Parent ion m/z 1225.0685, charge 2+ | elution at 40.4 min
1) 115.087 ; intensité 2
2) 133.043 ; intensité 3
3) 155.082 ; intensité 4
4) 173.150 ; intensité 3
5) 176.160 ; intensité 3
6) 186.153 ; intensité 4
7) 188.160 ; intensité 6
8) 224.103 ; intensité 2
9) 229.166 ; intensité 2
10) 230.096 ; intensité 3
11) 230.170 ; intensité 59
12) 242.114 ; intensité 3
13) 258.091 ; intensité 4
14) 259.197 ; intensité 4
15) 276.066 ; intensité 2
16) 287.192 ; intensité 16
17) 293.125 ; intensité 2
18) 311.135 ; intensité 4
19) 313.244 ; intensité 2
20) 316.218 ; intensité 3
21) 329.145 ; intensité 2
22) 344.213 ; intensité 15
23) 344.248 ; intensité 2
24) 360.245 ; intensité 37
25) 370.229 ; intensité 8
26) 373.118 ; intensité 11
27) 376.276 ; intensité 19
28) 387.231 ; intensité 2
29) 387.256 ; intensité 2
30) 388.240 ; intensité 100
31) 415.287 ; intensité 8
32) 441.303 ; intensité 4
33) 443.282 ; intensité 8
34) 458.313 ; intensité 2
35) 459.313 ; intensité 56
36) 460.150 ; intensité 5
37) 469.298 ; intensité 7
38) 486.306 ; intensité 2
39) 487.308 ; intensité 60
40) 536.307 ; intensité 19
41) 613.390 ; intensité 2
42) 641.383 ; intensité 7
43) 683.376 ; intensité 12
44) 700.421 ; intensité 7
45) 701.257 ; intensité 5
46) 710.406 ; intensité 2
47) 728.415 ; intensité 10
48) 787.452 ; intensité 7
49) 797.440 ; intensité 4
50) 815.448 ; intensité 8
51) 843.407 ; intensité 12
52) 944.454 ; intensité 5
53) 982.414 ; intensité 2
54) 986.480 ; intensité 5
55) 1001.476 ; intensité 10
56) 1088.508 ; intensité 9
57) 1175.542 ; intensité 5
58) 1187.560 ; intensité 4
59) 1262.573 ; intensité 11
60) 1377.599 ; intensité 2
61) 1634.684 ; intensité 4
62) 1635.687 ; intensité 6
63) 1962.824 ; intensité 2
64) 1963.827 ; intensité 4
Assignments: y1 (376.276); y2 (536.307); y3 (683.376); y4 (843.407); y5 (944.454); y6 (1001.476); y7 (1088.508); y8 (1175.542); y9 (1262.573); y10 (1377.599); y12 (1634.684); y16 (1962.824); b1 (287.192); b2 (388.240); b3 (487.308); b5 (641.383); b6 (728.415); b7 (815.448); b10 (1187.560); b2-H2O (370.229); b3-H2O (469.298); b6-H2O (710.406); b7-H2O (797.440); a1 (259.197); a2 (360.245); a3 (459.313); a5 (613.390); a6 (700.421); a7 (787.452); internal-PG (155.082); internal-PGS-H2O (224.103); internal-PC[Carbamidomethyl]-CO (230.096); internal-PGS (242.114); internal-PC[Carbamidomethyl] (258.091); internal-C[Carbamidomethyl]D (276.066); internal-PGSS (329.145); internal-PC[Carbamidomethyl]D (373.118); internal-SPC[Carbamidomethyl]D (460.150); immonium C(cam) (133.043); whole tag (230.170); y12 M+1 (1635.687); y16 M+1 (1963.827)
Candidates:
#1 [TMT6plex]-GTVPGSSPC[Carbamidomethyl]DSSSGTC[Carbamidomethyl]FC[Carbamidomethyl]K[TMT6plex] (prob. 99%)
Modified residues: a TMT 6/10/11-plex tag on the N-terminus, carbamidomethylation on C9, carbamidomethylation on C16, carbamidomethylation on C18 and a TMT 6/10/11-plex tag on K19
Elemental formula: C94[13C]8H163N25[15N]2O36S3
Calculated mass: 2448.1125 Da
Precursor error: +4.0 ppm
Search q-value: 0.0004
From protein: Laminin subunit beta-2 (Lamb2, Q61292)
Protein's organism: Mus musculus
Order taken from the database: P4-G5, P8-C9

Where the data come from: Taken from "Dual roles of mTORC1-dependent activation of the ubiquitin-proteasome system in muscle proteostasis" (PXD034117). Sample: Mus musculus. Experimental condition: material: skeletal muscle. Cleavage enzyme: trypsin. Data acquired on Q Exactive HF.